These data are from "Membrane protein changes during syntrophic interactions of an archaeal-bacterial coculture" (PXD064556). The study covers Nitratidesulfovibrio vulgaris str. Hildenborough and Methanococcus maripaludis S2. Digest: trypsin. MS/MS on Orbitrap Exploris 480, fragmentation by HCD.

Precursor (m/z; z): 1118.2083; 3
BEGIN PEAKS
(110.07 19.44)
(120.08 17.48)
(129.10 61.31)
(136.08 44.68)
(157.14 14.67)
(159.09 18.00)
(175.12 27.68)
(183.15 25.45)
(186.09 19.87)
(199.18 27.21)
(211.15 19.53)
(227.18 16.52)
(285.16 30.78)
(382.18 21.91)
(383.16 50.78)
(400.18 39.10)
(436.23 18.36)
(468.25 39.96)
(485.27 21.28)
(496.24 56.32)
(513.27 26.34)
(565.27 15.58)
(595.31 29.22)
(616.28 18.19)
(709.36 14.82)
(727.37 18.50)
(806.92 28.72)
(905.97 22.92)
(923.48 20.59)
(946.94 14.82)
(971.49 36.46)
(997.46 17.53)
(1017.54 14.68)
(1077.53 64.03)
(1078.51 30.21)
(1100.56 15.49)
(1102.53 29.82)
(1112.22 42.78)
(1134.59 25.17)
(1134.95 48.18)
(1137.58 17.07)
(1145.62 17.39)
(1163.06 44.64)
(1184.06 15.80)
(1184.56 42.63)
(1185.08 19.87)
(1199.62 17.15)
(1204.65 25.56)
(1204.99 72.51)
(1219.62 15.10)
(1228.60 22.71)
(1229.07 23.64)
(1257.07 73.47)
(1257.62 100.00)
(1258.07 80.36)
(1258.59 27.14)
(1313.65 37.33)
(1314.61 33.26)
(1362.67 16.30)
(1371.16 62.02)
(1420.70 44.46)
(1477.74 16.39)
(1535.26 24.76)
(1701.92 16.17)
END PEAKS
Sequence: QGVDIVDLGMGNPDMPTPQHIVDKMVEASMK
Confidence in the match: very strong, 99%
Mods: none
Elemental formula: C142H234N38O47S4
Monoisotopic mass: 3351.5971 Da
Backbone bonds with an ion: 17 of 30
Taxon: Nitratidesulfovibrio vulgaris
Observed mass: 3351.603 Da
Residues the ladder does not order: Q1-G2, G11-N12, P13-D14, P16-T17, P18-I21, V22-D23, K24-V26, A28-K31
Matched peaks:
BEGIN PEAKS
(110.07 19.44) <Imm-H>
(120.08 17.48) <unknown>
(129.10 61.31) <y_1-H2O>
(136.08 44.68) <unknown>
(157.14 14.67) <unknown>
(159.09 18.00) <unknown>
(175.12 27.68) <unknown>
(183.15 25.45) <unknown>
(186.09 19.87) <b_2>
(199.18 27.21) <unknown>
(211.15 19.53) <unknown>
(227.18 16.52) <unknown>
(285.16 30.78) <b_3>
(382.18 21.91) <b_4-H2O>
(383.16 50.78) <b_4-NH3>
(400.18 39.10) <b_4>
(436.23 18.36) <y_4>
(468.25 39.96) <unknown>
(485.27 21.28) <a_5>
(496.24 56.32) <b_5-NH3>
(513.27 26.34) <b_5>
(565.27 15.58) <y_5>
(595.31 29.22) <b_6-NH3>
(616.28 18.19) <unknown>
(709.36 14.82) <b_7-H2O>
(727.37 18.50) <b_7>
(806.92 28.72) <y_14(2+)>
(905.97 22.92) <y_16(2+)>
(923.48 20.59) <y_8>
(946.94 14.82) <unknown>
(971.49 36.46) <y_17(2+)>
(997.46 17.53) <unknown>
(1017.54 14.68) <unknown>
(1077.53 64.03) <y_19(2+)>
(1078.51 30.21) <unknown>
(1100.56 15.49) <unknown>
(1102.53 29.82) <unknown>
(1112.22 42.78) <p-H2O(3+)>
(1134.59 25.17) <unknown>
(1134.95 48.18) <unknown>
(1137.58 17.07) <y_10>
(1145.62 17.39) <unknown>
(1163.06 44.64) <y_21(2+)>
(1184.06 15.80) <unknown>
(1184.56 42.63) <unknown>
(1185.08 19.87) <unknown>
(1199.62 17.15) <unknown>
(1204.65 25.56) <unknown>
(1204.99 72.51) <unknown>
(1219.62 15.10) <unknown>
(1228.60 22.71) <y_22(2+)>
(1229.07 23.64) <unknown>
(1257.07 73.47) <y_23(2+)>
(1257.62 100.00) <unknown>
(1258.07 80.36) <unknown>
(1258.59 27.14) <unknown>
(1313.65 37.33) <y_24(2+)>
(1314.61 33.26) <unknown>
(1362.67 16.30) <unknown>
(1371.16 62.02) <y_25(2+)>
(1420.70 44.46) <y_26(2+)>
(1477.74 16.39) <unknown>
(1535.26 24.76) <unknown>
(1701.92 16.17) <unknown>
END PEAKS